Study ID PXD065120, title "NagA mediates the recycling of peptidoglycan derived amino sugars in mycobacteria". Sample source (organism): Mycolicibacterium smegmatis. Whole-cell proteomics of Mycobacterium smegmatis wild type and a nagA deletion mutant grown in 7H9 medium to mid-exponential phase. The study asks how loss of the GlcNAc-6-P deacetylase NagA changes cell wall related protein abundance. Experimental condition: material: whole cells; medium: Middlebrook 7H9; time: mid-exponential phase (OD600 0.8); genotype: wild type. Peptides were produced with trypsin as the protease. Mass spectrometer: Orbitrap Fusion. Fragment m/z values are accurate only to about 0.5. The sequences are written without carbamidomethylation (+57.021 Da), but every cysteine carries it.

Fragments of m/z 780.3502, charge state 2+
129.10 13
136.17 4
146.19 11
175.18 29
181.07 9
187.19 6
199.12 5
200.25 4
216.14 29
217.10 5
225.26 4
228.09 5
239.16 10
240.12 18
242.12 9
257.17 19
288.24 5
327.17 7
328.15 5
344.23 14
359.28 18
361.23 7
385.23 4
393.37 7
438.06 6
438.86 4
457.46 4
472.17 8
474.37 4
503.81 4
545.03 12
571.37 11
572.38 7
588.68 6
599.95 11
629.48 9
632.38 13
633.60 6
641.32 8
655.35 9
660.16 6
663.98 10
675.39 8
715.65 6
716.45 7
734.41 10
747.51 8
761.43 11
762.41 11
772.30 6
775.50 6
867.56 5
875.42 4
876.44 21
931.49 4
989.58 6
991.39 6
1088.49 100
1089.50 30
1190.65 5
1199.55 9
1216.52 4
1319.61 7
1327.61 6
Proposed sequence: SQQQPDDESADALR
Certainty: confident, 99%
Modified residues: none
Elemental formula: C61H98N20O28
Monoisotopic mass: 1558.6859 Da
Matched intensity: 53%
Cleavages seen: 11 of 13
Source protein: Glycerol-3-phosphate dehydrogenase (MSMEG_1736, A0QT70)
Species: Mycolicibacterium smegmatis
Precursor neutral mass: 1558.686 Da
Order not fixed by the main ion series: S1-Q2, S9-A10
Fragment matches:
175.18 → y(1)
288.24 → y(2)
359.28 → y(3)
474.37 → y(4)
632.38 → y(6)
761.43 → y(7)
876.44 → y(8)
991.39 → y(9)
1088.49 → y(10)
545.03 → y(10)++
1216.52 → y(11)
216.14 → b(2)
344.23 → b(3)
472.17 → b(4)
1199.55 → y(11)-NH3
599.95 → y(11)-H2O++
1327.61 → y(12)-NH3
663.98 → y(12)-H2O++
199.12 → b(2)-NH3
327.17 → b(3)-NH3
1089.50 → y(10) isotope